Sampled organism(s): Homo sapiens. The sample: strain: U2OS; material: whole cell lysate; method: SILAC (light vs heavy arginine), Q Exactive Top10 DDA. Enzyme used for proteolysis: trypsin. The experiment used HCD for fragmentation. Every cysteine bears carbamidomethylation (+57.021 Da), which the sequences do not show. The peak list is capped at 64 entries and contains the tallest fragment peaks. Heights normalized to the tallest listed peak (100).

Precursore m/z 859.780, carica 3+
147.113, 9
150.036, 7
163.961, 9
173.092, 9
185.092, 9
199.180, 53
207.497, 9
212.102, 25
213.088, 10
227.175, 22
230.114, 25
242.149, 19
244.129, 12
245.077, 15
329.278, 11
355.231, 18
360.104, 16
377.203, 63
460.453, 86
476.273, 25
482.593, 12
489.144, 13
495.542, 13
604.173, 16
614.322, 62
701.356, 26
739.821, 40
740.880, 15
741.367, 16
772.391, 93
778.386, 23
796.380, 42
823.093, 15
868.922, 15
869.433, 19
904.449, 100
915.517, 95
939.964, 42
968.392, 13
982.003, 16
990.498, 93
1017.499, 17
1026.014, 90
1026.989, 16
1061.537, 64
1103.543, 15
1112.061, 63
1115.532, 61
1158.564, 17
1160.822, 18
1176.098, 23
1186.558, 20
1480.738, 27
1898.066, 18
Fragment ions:
  147.113 y1
  377.203 y3
  476.273 y4
  915.517 y9
  1480.738 y15
  740.880 y15++
  868.922 y17++
  904.449 y18++
  939.964 y19++
  990.498 y20++
  1026.014 y21++
  1061.537 y22++
  1112.061 y23++
  1176.098 y24++
  227.175 b2
  355.231 b3
  796.380 y16-NH3++
  1017.499 y21-NH3++
  1103.543 y23-NH3++
  199.180 a2
  173.092 internal TA
  212.102 internal QT-H2O
  230.114 internal QT
  242.149 internal LQ
  244.129 internal TAA
Peptide call: LLQTAATAAQQGGQAN[+0.9840]HPTAAVVTEK (prob. 55%) or LLQTAATAAQQGGQ[+0.9840]ANHPTAAVVTEK (prob. 45%)
Too few site-determining ions to place the modification firmly.
Protein match: Signal transducer and activator of transcription 3 (STAT3, P40763)
Protein positions: 115-140
Species: Homo sapiens
Neutral mass: 2576.318 Da